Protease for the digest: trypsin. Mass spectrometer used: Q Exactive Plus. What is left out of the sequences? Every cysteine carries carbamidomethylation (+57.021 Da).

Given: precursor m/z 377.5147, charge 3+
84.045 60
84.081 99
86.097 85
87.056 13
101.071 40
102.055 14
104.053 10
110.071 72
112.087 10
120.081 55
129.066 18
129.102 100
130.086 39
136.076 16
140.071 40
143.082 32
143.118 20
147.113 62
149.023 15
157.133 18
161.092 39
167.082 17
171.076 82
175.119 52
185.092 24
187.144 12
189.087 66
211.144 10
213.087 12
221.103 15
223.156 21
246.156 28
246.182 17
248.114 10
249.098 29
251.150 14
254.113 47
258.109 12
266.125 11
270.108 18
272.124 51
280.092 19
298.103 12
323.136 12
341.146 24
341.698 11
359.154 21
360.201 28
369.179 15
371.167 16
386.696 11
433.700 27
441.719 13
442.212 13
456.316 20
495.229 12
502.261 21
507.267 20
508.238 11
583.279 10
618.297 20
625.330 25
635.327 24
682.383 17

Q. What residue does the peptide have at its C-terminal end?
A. Arginine [R].

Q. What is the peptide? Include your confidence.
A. ETQHQFNAR
How sure: 99%

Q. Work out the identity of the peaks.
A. immonium E-H2O at 84.045, immonium N at 87.056, immonium Q at 101.071, a1 at 102.055, immonium H at 110.071, immonium R-NH3 at 112.087, immonium F at 120.081, y1 at 175.119, b2-H2O at 213.087, y2 at 246.156, b3-H2O at 341.146, b3 at 359.154, y3 at 360.201, y6²⁺ at 386.696, y7-NH3²⁺ at 442.212, int TQHQ at 495.229, y4 at 507.267, y5-NH3 at 618.297, y5 at 635.327

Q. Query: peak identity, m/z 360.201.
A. The peak at m/z 360.201 is the ion y3, which here means the last 3 residues (NAR), charge 1+.

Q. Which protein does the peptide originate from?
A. Ubiquitin C-terminal hydrolase 12 (UBP12, Q9FPT1), residues 137 to 145; the same sequence is also encoded elsewhere (other genes: 5).